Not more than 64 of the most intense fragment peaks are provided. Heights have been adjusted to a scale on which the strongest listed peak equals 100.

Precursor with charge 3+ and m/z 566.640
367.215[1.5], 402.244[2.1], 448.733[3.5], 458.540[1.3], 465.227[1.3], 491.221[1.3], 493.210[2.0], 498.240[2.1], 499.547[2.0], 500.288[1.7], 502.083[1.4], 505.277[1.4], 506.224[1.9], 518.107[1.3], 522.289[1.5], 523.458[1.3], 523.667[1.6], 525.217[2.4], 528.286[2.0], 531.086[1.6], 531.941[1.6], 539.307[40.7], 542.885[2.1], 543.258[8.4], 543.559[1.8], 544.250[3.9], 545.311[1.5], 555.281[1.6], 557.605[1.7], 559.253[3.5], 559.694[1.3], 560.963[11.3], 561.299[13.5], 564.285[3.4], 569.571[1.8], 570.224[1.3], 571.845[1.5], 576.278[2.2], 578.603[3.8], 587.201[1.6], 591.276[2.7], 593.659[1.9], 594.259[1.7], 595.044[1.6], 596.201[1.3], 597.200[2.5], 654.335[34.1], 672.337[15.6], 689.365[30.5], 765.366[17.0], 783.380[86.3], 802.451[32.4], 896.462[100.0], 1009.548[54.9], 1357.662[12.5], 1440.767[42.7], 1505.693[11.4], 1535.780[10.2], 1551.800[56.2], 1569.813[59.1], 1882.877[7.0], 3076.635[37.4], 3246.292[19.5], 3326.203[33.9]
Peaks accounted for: 402.244 [y3 +NIR], 539.307 [y4 +H], 654.335 [y5 +D], 783.380 [y6 +E], 896.462 [y7 +L], 448.733 [y7++], 1009.548 [y8 +L], 505.277 [y8++], 1440.767 [y12], 1569.813 [y13 +E], 576.278 [b5], 689.365 [b6 +L], 802.451 [b7 +L], 765.366 [y6-H2O], 1551.800 [y13-H2O], 559.253 [b5-NH3], 672.337 [b6-NH3], 560.963 [prec-NH3+++], 561.299 [prec-NH3+++ isotope]
Leading candidate: KEFGNLLLEDHNIR [0.99]
Explained intensity: 74%
Bonds covered: 9 of 13
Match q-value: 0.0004
Protein: Small ribosomal subunit protein uS3 (rpsC, Q18CG5)
Residues: 28-41
Protein's organism: Clostridioides difficile
Observed mass: 1696.898 Da
Order not fixed by the main ion series: F3-N5, N12-R14

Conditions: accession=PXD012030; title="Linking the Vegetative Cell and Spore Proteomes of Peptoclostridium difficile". Material from Clostridioides difficile 630 was analysed. Proteolytic enzyme: trypsin.